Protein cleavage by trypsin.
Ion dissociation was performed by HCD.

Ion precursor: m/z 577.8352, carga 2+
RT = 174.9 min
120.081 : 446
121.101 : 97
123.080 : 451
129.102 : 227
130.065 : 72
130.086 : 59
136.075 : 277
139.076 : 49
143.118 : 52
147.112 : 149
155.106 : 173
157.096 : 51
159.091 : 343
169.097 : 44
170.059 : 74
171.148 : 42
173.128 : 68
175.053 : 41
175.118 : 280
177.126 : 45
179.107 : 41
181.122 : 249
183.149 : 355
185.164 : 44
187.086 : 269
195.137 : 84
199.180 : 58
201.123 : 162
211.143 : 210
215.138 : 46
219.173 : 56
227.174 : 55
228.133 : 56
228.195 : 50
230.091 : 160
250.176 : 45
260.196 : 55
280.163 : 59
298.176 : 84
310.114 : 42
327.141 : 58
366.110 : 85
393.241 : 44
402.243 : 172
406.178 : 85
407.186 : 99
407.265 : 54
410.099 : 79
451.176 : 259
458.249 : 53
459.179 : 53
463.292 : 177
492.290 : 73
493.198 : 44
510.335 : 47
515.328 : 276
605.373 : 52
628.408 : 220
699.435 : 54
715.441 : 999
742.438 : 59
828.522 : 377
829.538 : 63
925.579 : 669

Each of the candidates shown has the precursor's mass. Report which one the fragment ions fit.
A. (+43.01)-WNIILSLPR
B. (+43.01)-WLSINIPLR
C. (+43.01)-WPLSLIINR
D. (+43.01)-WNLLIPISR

Chosen: C ((+43.01)-WPLSLIINR). Count of matched b and y ions: 4 for A, 4 for B, 10 for C and 4 for D.

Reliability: 99%
Identified fragments: 175.118 y1, 402.243 y3, 515.328 y4, 628.408 y5, 715.441 y6, 828.522 y7, 925.579 y8, 463.292 y8++, 230.091 b1, 327.141 b2, 280.163 internal PLS-H2O, 298.176 internal PLS, 159.091 immonium W